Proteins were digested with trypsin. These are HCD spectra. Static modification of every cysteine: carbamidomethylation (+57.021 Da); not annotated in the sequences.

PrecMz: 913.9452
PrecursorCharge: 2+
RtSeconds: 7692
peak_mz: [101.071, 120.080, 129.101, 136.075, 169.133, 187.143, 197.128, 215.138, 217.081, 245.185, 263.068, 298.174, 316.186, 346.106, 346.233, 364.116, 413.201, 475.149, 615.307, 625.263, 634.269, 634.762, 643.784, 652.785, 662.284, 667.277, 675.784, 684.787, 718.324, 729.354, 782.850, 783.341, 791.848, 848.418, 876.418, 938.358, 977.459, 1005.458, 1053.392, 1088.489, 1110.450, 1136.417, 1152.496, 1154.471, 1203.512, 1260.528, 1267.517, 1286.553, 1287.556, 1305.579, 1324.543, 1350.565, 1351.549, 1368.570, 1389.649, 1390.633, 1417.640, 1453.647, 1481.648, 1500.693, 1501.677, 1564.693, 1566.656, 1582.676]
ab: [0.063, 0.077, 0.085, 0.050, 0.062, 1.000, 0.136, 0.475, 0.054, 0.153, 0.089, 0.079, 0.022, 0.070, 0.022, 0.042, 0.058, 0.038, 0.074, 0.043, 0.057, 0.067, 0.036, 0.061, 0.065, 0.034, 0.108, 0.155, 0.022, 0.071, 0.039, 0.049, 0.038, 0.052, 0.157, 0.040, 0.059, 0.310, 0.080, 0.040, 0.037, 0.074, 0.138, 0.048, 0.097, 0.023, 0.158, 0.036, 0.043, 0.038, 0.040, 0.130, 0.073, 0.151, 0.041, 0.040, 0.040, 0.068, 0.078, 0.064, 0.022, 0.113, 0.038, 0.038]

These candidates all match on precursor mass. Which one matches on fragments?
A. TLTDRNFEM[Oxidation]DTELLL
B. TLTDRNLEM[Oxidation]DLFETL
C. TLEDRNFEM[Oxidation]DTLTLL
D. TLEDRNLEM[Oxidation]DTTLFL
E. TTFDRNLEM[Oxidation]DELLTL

Candidate C. Series b and y, matched ions: 7 for A, 2 for B, 14 for C, 4 for D and 6 for E.

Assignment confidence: confident, 99%
Ion assignments: 245.185 y2; 346.233 y3; 215.138 b2; 615.307 b5; 729.354 b6; 876.418 b7; 1005.458 b8; 1152.496 b9; 1267.517 b10; 634.269 b10^2+; 1368.570 b11; 684.787 b11^2+; 1481.648 b12; 791.848 b13^2+; 197.128 b2-H2O; 1088.489 b9-CH4SO; 625.263 b10-H2O^2+; 1350.565 b11-H2O; 1351.549 b11-NH3; 675.784 b11-H2O^2+; 1564.693 b13-H2O; 782.850 b13-H2O^2+; 783.341 b13-NH3^2+; 187.143 a2; 316.186 a3; 848.418 a7; 977.459 a8; 1453.647 a12; 217.081 int. DT; 263.068 int. M[Oxidation]D; 346.106 int. M[Oxidation]DT-H2O; 364.116 int. M[Oxidation]DT; 120.080 immonium F